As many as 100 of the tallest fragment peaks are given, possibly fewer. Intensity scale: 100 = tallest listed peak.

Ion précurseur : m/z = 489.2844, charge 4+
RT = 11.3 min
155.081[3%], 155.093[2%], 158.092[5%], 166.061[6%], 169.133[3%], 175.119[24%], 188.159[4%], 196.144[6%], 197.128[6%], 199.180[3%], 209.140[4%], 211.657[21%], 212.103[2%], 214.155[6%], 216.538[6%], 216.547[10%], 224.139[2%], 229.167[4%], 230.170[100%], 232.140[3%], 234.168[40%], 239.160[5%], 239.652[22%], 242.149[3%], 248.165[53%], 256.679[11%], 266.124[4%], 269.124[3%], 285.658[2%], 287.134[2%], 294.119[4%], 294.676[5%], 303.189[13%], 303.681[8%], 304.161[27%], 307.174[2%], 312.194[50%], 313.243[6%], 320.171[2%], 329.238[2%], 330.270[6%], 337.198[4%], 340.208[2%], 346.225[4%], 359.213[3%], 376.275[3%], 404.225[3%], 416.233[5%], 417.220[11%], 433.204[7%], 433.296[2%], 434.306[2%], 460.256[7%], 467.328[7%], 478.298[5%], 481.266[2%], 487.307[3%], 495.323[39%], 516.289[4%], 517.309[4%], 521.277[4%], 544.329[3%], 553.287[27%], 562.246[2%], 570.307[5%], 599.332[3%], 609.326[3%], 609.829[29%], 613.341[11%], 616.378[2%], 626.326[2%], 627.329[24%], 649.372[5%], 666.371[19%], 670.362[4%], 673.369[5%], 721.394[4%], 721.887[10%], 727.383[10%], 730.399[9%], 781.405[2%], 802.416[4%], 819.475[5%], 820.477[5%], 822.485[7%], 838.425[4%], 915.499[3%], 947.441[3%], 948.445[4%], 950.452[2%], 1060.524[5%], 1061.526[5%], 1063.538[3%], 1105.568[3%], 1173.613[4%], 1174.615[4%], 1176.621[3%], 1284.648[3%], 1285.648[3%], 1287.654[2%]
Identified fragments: {"158.092": "y1-NH3", "175.119": "y1", "214.155": "internal-QL-CO", "230.170": "cleaved tag", "239.160": "b2-H2O++", "239.652": "b2-NH3++", "242.149": "internal-QL", "248.165": "b2++", "266.124": "internal-HQ", "287.134": "y2-NH3", "303.189": "b3-H2O++", "303.681": "b3-NH3++", "304.161": "y2", "307.174": "y5+++", "312.194": "b3++", "330.270": "a1", "433.204": "y3", "460.256": "y5++", "467.328": "a2", "478.298": "b2-NH3", "487.307": "internal-EK(tmt)", "495.323": "b2", "544.329": "internal-GEK(tmt)", "553.287": "y7++", "562.246": "y4", "609.829": "y8++", "666.371": "y9++", "673.369": "internal-GEK(tmt)E", "721.394": "y10-H2O++", "721.887": "y10-NH3++", "730.399": "y10++", "1105.568": "y7"}
Best candidate: K(tmt)HQLLGEK(tmt)EEER, 90% / (tmt)-KHQLLGEK(tmt)EEER, 10%
The site of the modification is ambiguous.
Mass error: +1.8 ppm | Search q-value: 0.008 | Neutral mass: 1953.108 Da

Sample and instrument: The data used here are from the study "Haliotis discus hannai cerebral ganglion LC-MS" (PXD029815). The sample comes from Haliotis discus hannai. Sample conditions: run type: fraction series; material: cerebral ganglion; time of day: 00:00 (group D) and 12:00 (group L) mixed in TMT set. The digestion used trypsin. Instrument and fragmentation method: LTQ FT, HCD.